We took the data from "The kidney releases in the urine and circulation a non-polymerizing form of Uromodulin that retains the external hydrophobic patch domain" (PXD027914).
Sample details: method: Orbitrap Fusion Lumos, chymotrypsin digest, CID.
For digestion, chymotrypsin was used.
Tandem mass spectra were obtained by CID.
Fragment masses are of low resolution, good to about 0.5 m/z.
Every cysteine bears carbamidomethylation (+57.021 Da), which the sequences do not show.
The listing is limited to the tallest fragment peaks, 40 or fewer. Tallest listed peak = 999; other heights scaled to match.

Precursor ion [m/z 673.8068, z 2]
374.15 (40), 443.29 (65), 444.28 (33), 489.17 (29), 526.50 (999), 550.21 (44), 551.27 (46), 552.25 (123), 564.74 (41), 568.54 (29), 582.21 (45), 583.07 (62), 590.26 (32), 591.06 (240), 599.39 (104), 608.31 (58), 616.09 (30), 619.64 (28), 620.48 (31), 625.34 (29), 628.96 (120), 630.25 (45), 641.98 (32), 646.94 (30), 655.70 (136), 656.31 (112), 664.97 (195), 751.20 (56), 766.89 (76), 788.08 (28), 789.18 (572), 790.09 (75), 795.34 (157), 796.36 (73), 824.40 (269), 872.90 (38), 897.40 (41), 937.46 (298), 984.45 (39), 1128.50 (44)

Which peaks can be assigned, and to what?
y6+ (551.27), y8+ +PM(+15.99) (795.34), b4+ (552.25), b6+ +PM(+15.99) (796.36), b7+ +T (897.40), b8+ +S (984.45), b10+ +GS (1128.50), b11-H2O++ (599.39), precursor-H2O++ (664.97)

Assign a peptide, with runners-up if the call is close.
VHEWPM(+15.99)TSGSSL (0.99)

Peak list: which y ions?
y6 and y8.

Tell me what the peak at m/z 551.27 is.
The peak at m/z 551.27 is the ion y6+, which here means the last 6 residues (TSGSSL), charge 1+.

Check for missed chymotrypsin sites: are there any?
There are none.